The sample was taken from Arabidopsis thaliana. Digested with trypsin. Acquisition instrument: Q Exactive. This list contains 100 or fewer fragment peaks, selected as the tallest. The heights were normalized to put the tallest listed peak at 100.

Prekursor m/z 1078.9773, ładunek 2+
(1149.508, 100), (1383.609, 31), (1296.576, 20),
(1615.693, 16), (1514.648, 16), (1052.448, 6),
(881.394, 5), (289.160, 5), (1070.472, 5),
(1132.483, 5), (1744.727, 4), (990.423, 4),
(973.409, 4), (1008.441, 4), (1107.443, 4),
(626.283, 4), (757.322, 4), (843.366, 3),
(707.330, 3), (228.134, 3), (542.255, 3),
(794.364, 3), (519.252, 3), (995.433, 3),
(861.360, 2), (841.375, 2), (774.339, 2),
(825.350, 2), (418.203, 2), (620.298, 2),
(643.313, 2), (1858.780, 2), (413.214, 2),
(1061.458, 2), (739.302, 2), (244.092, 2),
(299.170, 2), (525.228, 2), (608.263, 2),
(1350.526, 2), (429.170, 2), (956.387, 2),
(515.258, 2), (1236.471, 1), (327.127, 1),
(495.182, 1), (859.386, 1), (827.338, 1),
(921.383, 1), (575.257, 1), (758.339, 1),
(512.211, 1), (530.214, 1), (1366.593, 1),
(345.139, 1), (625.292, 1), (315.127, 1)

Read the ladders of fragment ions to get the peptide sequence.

Neutral precursor mass: 2155.940 Da, from m/z 1078.9773 at charge 2+.

The y-ion series, read from the C-terminus, with a start of 19.018 (water plus a proton):
y 289.160: +270.142 = tentatively N + R, order unknown
y 418.203: +129.043 = E
y 519.252: +101.049 = T
y 620.298: +101.046 = T
y 707.330: +87.032 = S
y 794.364: +87.034 = S
y 881.394: +87.030 = S
y 995.433: +114.039 = N
y 1052.448: +57.015 = G
y 1149.508: +97.060 = P
y 1296.576: +147.068 = F
y 1383.609: +87.033 = S
y 1514.648: +131.039 = M
y 1615.693: +101.045 = T
y 1744.727: +129.034 = E
y 1858.780: +114.053 = N
How far from the last y ion to MH+? 298.17 = a gap of unknown composition

b series, N-terminal end first, starting from the mass of a proton (1.007):
b2 228.134: +227.127 = tentatively A + R, or L/I + N, or Q + V, order unknown
b3 299.170: +71.036 = A
b4 413.214: +114.044 = N
b5 542.255: +129.041 = E
b7 774.339: +232.084 = tentatively M + T, order unknown
b9 1008.441: +234.102 = tentatively A + Y, or F + S, or H + P, order unknown

Together the steps give [227.127 Da]ANETMSFPGNSSSTTE[270.142 Da], with each open stretch written as its mass.

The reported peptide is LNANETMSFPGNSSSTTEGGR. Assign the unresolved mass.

LN accounts for the 227.127 gap (calc. 227.127).
GGR accounts for the 270.142 gap (calc. 270.144).
Peptide mass: 2155.944 Da (calculated).

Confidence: 99%
Marked peaks:
1149.508: y12
1383.609: y14
1296.576: y13
1615.693: y16
1514.648: y15
1052.448: y11
881.394: y9
289.160: y3
1070.472: precursor-17^2
1132.483: y12-17
1744.727: y17
990.423: b9-18
1008.441: b9
757.322: b7-17
843.366: b8-18
707.330: y7
228.134: b2
542.255: b5
794.364: y8
519.252: y5
995.433: y10
774.339: b7
418.203: y4
620.298: y6
1858.780: y18
413.214: b4
244.092: internal NE
299.170: b3
525.228: b5-17
429.170: internal NANE
327.127: internal NET-18
921.383: y18-17^2
575.257: y12^2
1366.593: y14-17
345.139: internal NET
625.292: b6-18
315.127: internal ANE